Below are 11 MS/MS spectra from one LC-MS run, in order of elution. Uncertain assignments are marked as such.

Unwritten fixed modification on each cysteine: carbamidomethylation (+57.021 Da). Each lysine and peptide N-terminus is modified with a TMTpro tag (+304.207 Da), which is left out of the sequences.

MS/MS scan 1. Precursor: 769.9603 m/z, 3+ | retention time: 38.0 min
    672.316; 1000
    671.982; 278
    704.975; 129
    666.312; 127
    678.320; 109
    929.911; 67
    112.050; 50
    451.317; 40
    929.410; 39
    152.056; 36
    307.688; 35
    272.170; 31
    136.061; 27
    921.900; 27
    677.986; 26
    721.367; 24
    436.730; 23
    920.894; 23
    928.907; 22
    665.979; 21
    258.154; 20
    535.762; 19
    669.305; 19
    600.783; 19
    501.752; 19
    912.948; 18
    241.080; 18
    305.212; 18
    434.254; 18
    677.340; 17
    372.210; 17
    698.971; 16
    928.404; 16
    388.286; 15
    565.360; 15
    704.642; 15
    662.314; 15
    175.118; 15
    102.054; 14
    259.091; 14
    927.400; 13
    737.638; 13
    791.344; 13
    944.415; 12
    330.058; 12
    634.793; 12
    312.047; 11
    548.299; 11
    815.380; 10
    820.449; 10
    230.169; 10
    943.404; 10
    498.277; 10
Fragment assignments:
175.118: y1+
272.170: y2+
258.154: y4++
307.688: y5++
372.210: y6++
436.730: y7++
434.254: b1+
548.299: b2+
677.340: b3+
498.277: y4-NH3+
535.762: y9-H3PO4++
102.054: imm E
305.212: whole tag
Proposed sequence: ENES[Phospho]S[Phospho]ES[Phospho]EEEVSRPR
Conf.: 0.90
Runners-up: none close
Formula: C76[13C]7H138N23[15N]2O45P3 | Explained intensity: 9%

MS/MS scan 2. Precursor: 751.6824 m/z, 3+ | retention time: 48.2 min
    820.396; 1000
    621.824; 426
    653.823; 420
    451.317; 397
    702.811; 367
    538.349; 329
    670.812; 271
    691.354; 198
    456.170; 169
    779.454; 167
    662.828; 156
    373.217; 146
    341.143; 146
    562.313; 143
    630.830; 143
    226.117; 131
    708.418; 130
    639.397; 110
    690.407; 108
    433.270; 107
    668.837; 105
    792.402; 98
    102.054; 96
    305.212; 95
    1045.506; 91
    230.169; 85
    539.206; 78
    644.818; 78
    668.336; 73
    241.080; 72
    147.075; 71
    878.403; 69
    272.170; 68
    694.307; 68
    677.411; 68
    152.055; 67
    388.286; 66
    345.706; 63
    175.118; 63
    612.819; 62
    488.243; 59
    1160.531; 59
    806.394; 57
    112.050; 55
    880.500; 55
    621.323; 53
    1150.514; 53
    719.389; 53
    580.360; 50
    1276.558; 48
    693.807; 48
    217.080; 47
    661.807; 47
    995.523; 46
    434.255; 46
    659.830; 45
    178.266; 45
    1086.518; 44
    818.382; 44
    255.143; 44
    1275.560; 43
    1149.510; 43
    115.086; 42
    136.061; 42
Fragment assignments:
451.317: y1+
538.349: y2+
639.397: y3+
806.394: y4+
433.270: b1+
562.313: b2+
691.354: b3+
820.396: b4+
1045.506: b6+
1160.531: b7+
1275.560: b8+
708.418: y4-H3PO4+
779.454: y5-H3PO4+
880.500: y6-H3PO4+
995.523: y7-H3PO4+
668.336: y10-H3PO4++
792.402: a4+
341.143: int. PQD
456.170: int. PQDD
102.054: imm E
305.212: whole tag
668.837: y10-H3PO4++ 13C
1276.558: b8+ 13C
Proposed sequence: QEEEPQDDTAS[Phospho]TSK
Conf.: 0.95
Runners-up: none close
Formula: C77[13C]14H148N19[15N]4O40P | Explained intensity: 48% | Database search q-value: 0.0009

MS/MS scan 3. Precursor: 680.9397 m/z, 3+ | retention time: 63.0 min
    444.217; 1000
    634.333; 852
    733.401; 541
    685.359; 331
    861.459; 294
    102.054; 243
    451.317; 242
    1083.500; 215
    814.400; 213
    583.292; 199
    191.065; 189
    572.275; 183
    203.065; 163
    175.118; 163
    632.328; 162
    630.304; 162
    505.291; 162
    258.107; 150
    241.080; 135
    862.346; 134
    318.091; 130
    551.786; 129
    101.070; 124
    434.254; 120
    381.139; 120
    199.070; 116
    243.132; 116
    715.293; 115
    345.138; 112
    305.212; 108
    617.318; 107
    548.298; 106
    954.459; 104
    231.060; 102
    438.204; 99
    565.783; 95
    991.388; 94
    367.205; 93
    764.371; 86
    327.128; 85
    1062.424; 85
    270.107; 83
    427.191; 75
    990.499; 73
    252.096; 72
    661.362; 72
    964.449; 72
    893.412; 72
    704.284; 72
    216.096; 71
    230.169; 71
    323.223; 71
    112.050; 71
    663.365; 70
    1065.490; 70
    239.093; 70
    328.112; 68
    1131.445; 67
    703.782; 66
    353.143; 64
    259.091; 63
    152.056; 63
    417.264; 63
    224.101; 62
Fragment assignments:
191.065: y2+
862.346: b5+
991.388: b6+
1062.424: b7+
548.298: b3-H3PO4+
715.293: b4-H2O+
764.371: b5-H3PO4+
893.412: b6-H3PO4+
964.449: b7-H3PO4+
1131.445: b8-H2O+
101.070: imm Q
102.054: imm E
305.212: whole tag
Proposed sequence: SS[Phospho]SSEEASQELESDDG
Conf.: 0.35
Runners-up: SSS[Phospho]SEEASQELESDDG, 0.25; SSSS[Phospho]EEASQELESDDG, 0.15; S[Phospho]SSSEEASQELESDDG, 0.10
Too few site-determining ions to place the modification firmly.

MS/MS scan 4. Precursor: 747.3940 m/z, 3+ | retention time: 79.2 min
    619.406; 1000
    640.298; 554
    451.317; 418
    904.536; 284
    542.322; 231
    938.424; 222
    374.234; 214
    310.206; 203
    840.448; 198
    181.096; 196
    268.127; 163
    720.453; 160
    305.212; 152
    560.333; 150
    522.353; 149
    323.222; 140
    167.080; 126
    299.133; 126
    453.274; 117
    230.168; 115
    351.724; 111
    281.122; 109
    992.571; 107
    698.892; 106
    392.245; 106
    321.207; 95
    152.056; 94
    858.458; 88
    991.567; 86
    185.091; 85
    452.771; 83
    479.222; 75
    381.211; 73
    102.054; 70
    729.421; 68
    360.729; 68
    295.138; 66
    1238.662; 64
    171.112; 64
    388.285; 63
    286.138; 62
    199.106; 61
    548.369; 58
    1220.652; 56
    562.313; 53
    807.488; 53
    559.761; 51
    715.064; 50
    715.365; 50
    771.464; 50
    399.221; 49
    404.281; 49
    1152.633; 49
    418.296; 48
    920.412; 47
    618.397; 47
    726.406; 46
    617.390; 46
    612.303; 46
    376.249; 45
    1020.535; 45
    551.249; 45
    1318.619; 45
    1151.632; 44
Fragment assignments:
451.317: y1+
522.353: y2+
619.406: y3+
310.206: y3++
720.453: y4+
360.729: y4++
807.488: y5+
904.536: y6+
452.771: y6++
991.567: y7+
640.298: b3+
938.424: b6+
351.724: y4-H2O++
551.249: b2-H2O+
542.322: b3-H3PO4+
726.406: b5-H3PO4+
840.448: b6-H3PO4+
920.412: b6-H2O+
1151.632: b9-H3PO4+
1238.662: b10-H3PO4+
1318.619: b10-H2O+
612.303: a3+
167.080: int. PS-H2O
171.112: int. PT-CO
181.096: int. PT-H2O
185.091: int. PS
199.106: int. PT
268.127: int. PST-H2O
281.122: int. PSN-H2O
286.138: int. PST
299.133: int. PSN
399.221: int. PTLS
305.212: whole tag
992.571: y7+ 13C
1152.633: b9-H3PO4+ 13C
Proposed sequence: S[Phospho]PAPSNPTLSPSTPAK
Conf.: 0.90
Runners-up: SPAPS[Phospho]NPTLSPSTPAK, 0.10
Too few site-determining ions to place the modification firmly.
Formula: C83[13C]14H161N20[15N]4O33P | Explained intensity: 71%

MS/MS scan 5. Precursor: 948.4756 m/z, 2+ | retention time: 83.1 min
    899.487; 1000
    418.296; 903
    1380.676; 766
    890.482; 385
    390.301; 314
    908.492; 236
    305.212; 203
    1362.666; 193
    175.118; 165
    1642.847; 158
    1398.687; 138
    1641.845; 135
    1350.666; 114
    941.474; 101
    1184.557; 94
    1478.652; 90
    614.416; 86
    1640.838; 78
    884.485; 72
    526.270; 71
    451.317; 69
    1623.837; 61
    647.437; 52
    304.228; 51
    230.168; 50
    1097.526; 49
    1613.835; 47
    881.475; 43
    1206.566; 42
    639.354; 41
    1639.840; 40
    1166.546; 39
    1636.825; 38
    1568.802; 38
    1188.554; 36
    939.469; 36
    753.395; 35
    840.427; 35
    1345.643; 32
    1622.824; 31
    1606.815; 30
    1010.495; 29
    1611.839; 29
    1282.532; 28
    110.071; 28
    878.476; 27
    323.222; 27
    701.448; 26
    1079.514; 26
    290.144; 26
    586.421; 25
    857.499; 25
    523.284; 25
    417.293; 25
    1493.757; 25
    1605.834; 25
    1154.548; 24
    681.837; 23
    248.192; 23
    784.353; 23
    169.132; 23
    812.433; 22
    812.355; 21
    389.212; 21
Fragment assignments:
175.118: y1+
290.144: y2+
389.212: y3+
526.270: y4+
639.354: y5+
753.395: y6+
840.427: y7+
941.474: y8+
1282.532: y11+
1478.652: y13+
418.296: b1+
614.416: b3+
701.448: b4+
1606.815: b12+
1010.495: y9-H3PO4+
1097.526: y10-H3PO4+
1184.557: y11-H3PO4+
1380.676: y13-H3PO4+
857.499: b6-H3PO4+
812.433: b13-H3PO4++
390.301: a1+
586.421: a3+
899.487: precursor-H3PO4++
939.469: precursor-H2O++
110.071: imm H
305.212: whole tag
Proposed sequence: LPVSSS[Phospho]TSNLHVDR
Conf.: 0.75
Runners-up: LPVSS[Phospho]STSNLHVDR, 0.20
Too few site-determining ions to place the modification firmly.

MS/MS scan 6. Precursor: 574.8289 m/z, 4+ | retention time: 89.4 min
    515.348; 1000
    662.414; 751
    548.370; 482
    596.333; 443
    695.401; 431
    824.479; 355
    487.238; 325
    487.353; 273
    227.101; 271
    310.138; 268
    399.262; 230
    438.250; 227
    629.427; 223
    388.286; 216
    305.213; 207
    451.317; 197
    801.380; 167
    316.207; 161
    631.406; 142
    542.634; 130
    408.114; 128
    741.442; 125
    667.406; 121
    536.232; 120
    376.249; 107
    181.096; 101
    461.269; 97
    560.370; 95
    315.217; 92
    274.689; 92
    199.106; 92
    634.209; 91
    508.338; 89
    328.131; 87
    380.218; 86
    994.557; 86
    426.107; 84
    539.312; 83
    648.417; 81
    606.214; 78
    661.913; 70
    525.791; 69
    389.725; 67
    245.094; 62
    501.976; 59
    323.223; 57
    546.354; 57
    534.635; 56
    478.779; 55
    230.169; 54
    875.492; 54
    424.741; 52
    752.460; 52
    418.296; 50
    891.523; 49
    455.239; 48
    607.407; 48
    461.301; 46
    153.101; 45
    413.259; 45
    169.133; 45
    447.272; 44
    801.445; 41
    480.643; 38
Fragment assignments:
451.317: y1+
548.370: y2+
274.689: y2++
487.238: y5++
801.445: y8++
534.635: y8+++
376.249: b1+
539.312: b2+
596.333: b3+
695.401: b4+
891.523: b6+
662.414: b7++
631.406: y3-H3PO4+
316.207: y3-H3PO4++
389.725: y4-H3PO4++
875.492: y5-H3PO4+
438.250: y5-H3PO4++
455.239: y5-CH4SO++
752.460: y8-H3PO4++
667.406: a4+
426.107: int. PM[Oxidation]T[Phospho]
629.427: int. PVK
305.213: whole tag
Proposed sequence: AYGVPVKPM[Oxidation]T[Phospho]PK
Conf.: 0.99
Runners-up: none close
Formula: C84[13C]21H174N17[15N]6O28PS | Explained intensity: 46% | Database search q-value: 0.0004

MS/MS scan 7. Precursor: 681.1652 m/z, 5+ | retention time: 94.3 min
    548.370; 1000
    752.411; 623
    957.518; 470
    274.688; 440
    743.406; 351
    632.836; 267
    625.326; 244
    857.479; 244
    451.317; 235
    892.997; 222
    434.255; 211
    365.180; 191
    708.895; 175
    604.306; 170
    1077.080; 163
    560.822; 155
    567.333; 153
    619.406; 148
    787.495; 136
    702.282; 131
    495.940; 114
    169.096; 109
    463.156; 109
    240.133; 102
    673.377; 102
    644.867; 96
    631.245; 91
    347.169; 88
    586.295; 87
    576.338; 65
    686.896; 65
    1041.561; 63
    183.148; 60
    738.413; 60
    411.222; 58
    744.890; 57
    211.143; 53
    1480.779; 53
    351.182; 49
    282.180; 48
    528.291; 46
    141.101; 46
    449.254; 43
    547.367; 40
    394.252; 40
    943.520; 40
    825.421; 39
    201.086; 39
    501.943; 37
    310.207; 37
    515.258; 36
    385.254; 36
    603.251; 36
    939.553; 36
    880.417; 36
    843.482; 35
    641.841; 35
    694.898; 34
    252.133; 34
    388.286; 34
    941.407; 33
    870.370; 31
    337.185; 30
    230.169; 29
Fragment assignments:
451.317: y1+
548.370: y2+
274.688: y2++
619.406: y3+
310.207: y3++
787.495: y5+
394.252: y5++
625.326: y9++
744.890: y12++
434.255: b1+
560.822: b8++
644.867: b10++
673.377: b11++
708.895: b12++
752.411: b13++
857.479: b15++
892.997: b16++
957.518: b17++
1041.561: b19++
1077.080: b20++
576.338: y9-H3PO4++
743.406: b13-H2O++
141.101: int. PA-CO
169.096: int. PA
183.148: int. PL-CO
201.086: int. AE
211.143: int. PL
240.133: int. APA
282.180: int. PLA
337.185: int. PAPA
411.222: int. PLAE
463.156: int. PPST[Phospho]
631.245: int. PPST[Phospho]PA
Proposed sequence: EPPARPPAPAGASPLAEPAAPPST[Phospho]PAAPK
Conf.: 0.75
Runners-up: EPPARPPAPAGASPLAEPAAPPS[Phospho]TPAAPK, 0.25
Too few site-determining ions to place the modification firmly.

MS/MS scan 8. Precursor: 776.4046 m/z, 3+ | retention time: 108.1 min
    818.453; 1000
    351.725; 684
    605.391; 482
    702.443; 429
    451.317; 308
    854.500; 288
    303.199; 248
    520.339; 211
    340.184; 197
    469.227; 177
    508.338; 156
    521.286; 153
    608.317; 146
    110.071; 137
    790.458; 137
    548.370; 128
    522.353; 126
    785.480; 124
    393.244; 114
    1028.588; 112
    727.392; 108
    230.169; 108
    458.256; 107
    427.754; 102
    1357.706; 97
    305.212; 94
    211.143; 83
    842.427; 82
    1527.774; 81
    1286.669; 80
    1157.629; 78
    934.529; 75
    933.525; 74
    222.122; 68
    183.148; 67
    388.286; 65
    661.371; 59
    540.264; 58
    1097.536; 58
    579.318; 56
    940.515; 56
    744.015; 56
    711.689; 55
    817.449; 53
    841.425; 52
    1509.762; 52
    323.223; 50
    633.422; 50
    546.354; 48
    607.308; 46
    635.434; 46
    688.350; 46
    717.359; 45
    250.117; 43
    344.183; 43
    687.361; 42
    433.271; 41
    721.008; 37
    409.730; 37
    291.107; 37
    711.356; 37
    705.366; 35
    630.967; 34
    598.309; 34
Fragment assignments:
451.317: y1+
508.338: y2+
605.391: y3+
303.199: y3++
702.443: y4+
351.725: y4++
521.286: b2+
608.317: b3+
705.366: b4+
818.453: b5+
1028.588: b7+
1157.629: b8+
1286.669: b9+
1357.706: b10+
785.480: y5-H3PO4+
393.244: y5-H3PO4++
687.361: b4-H2O+
1527.774: b12-H3PO4+
790.458: a5+
183.148: int. PL-CO
211.143: int. PL
340.184: int. PLE
469.227: int. PLEE
540.264: int. PLEEA
305.212: whole tag
Proposed sequence: TDSPLPLEEAST[Phospho]PPGK
Conf.: 0.95
Runners-up: none close
Formula: C87[13C]14H166N19[15N]4O36P | Explained intensity: 65%

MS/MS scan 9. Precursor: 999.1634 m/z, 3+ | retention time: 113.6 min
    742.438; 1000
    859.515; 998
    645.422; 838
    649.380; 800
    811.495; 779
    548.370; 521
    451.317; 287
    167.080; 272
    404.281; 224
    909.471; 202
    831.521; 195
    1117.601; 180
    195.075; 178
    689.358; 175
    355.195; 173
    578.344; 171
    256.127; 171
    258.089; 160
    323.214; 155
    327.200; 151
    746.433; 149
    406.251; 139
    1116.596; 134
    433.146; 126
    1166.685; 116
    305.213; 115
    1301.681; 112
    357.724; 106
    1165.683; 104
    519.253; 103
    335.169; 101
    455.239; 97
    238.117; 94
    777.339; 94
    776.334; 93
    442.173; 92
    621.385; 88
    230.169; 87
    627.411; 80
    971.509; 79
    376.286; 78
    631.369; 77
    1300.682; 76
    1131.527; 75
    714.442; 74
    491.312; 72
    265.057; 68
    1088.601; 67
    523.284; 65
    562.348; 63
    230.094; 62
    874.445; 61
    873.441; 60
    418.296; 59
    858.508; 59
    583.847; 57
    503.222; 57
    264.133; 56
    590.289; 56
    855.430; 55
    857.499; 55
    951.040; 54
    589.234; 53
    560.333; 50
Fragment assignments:
451.317: y1+
548.370: y2+
645.422: y3+
323.214: y3++
909.471: y5+
455.239: y5++
404.281: b1+
491.312: b2+
578.344: b3+
649.380: b4+
746.433: b5+
859.515: b6+
1116.596: b8+
1300.682: b10+
627.411: y3-H2O+
714.442: y4-H3PO4+
357.724: y4-H3PO4++
811.495: y5-H3PO4+
406.251: y5-H3PO4++
1165.683: y9-H3PO4+
560.333: b3-H2O+
631.369: b4-H2O+
376.286: a1+
621.385: a4+
831.521: a6+
1088.601: a8+
230.094: int. PC-CO
238.117: int. SAP-H2O
256.127: int. SAP
258.089: int. PC
265.057: int. PS[Phospho]
355.195: int. PSAV
433.146: int. PS[Phospho]PA
442.173: int. PCPS
523.284: int. PAPSAV
305.213: whole tag
1117.601: b8+ 13C
1166.685: y9-H3PO4+ 13C
1301.681: b10+ 13C
Proposed sequence: VSSAPIPCPSPS[Phospho]PAPSAVPS[Phospho]PPK
Conf.: 0.75
Runners-up: VSSAPIPCPS[Phospho]PSPAPSAVPS[Phospho]PPK, 0.10
Too few site-determining ions to place the modification firmly.

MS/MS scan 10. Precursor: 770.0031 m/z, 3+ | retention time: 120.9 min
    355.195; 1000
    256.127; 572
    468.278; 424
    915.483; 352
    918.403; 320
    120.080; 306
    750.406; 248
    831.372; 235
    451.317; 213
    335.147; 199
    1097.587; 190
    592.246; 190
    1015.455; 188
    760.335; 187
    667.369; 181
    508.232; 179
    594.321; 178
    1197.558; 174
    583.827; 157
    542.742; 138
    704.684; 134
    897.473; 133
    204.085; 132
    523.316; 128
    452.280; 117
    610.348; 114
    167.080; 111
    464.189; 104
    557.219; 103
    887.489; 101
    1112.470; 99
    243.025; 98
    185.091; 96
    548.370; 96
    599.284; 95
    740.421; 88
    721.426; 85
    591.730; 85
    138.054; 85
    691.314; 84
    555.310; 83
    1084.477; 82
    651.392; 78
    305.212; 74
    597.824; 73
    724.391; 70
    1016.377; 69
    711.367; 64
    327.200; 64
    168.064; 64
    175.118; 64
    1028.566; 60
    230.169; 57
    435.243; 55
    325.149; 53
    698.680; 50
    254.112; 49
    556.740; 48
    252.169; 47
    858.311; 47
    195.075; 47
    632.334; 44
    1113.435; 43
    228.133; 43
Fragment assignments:
175.118: y1+
335.147: y2+
464.189: y3+
592.246: y4+
691.314: y5+
858.311: y6+
1016.377: y8+
1113.435: y9+
557.219: y9++
452.280: b1+
523.316: b2+
610.348: b3+
667.369: b4+
915.483: b6+
1028.566: b7+
760.335: y6-H3PO4+
831.372: y7-H3PO4+
918.403: y8-H3PO4+
1015.455: y9-H3PO4+
508.232: y9-H3PO4++
591.730: y10-H3PO4++
750.406: b5-H2O+
897.473: b6-H2O+
1097.587: b8-H3PO4+
887.489: a6+
167.080: int. PS-H2O
185.091: int. PS
228.133: int. VQ
256.127: int. PSA
120.080: imm F
305.212: whole tag
Proposed sequence: FASGTFLS[Phospho]PSAS[Phospho]VQECR
Conf.: 0.99
Runners-up: none close
Formula: C87[13C]7H149N23[15N]2O36P2S | Explained intensity: 54% | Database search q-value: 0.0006

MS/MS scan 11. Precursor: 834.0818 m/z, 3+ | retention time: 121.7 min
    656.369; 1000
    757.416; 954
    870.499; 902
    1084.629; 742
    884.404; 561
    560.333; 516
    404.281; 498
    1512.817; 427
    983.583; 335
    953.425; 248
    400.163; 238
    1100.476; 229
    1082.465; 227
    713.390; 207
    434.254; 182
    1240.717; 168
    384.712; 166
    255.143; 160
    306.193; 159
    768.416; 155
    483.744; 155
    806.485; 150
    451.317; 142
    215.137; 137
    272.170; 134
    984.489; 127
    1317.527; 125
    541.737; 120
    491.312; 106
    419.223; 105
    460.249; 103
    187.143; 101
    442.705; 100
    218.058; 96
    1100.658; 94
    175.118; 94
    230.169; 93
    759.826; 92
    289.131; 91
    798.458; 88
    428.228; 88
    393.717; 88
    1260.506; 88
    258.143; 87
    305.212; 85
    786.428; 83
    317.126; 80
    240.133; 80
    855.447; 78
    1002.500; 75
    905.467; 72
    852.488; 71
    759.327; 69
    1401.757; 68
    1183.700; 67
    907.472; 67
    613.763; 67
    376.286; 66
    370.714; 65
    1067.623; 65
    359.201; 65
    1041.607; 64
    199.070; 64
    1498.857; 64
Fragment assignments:
175.118: y1+
272.170: y2+
359.201: y3+
460.249: y4+
656.369: y6+
757.416: y7+
870.499: y8+
983.583: y9+
1084.629: y10+
1183.700: y11+
1240.717: y12+
404.281: b1+
491.312: b2+
884.404: b5+
1100.476: b7+
1260.506: b8+
1317.527: b9+
255.143: y2-NH3+
852.488: y8-H2O+
560.333: b3-H3PO4+
786.428: b5-H3PO4+
953.425: b6-H2O+
1002.500: b7-H3PO4+
1082.465: b7-H2O+
376.286: a1+
187.143: int. TL-CO
215.137: int. TL
218.058: int. CG
240.133: int. GVT-H2O
258.143: int. GVT
317.126: int. CGV
305.212: whole tag
Proposed sequence: VSS[Phospho]PESECGVTLLTPVTSPR
Conf.: 0.98
Runners-up: none close
Formula: C97[13C]7H176N25[15N]2O39PS | Explained intensity: 68% | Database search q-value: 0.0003

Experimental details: Experimental condition: fraction: 1. Digestion enzyme: trypsin. Ions fragmented via HCD.